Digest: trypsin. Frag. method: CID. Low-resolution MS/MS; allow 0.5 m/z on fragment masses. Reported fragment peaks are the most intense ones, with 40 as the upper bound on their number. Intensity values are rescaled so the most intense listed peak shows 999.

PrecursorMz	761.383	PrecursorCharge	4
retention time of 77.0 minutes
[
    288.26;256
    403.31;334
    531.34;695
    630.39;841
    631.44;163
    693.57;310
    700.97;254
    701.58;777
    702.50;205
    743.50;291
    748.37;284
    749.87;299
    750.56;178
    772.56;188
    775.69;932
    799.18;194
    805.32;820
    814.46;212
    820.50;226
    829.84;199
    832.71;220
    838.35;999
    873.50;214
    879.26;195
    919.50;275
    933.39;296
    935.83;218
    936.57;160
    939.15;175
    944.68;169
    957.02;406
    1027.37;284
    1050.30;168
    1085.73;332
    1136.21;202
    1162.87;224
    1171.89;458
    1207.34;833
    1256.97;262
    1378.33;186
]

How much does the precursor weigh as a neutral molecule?
Mass (neutral) 3041.503 Da, computed as (m/z − 1.00728) × 4.

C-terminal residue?
Arginine, written R.

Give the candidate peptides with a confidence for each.
DLNEELEALKTELEENLDATAAVQDIR
How sure: 0.99

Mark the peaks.
y2 = 288.26, y3 = 403.31, y4 = 531.34, y5 = 630.39, y6 = 701.58, y7 = 772.56, y8 = 873.50, y15^2 = 829.84, y25^3 = 939.15, b9 = 1027.37, b12^2 = 693.57, b13^2 = 749.87, b14^2 = 814.46, b15^2 = 879.26, b18^2 = 1050.30, b19^2 = 1085.73, b20^2 = 1136.21, b21^2 = 1171.89, b22^2 = 1207.34, b23^2 = 1256.97, b25^2 = 1378.33, y15-H2O^2 = 820.50, b21-H2O^2 = 1162.87, y9 or y17^2 = 944.68, y5+i = 631.44, y6+i = 702.50

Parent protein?
Myosin heavy chain, non-muscle (CGI_10008717, K1QXX7), residues 907 to 933.

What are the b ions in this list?
b9, b12, b13, b14, b15, b18, b19, b20, b21, b22, b23 and b25.

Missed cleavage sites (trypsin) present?
Missed cleavage count: 1; located after K10.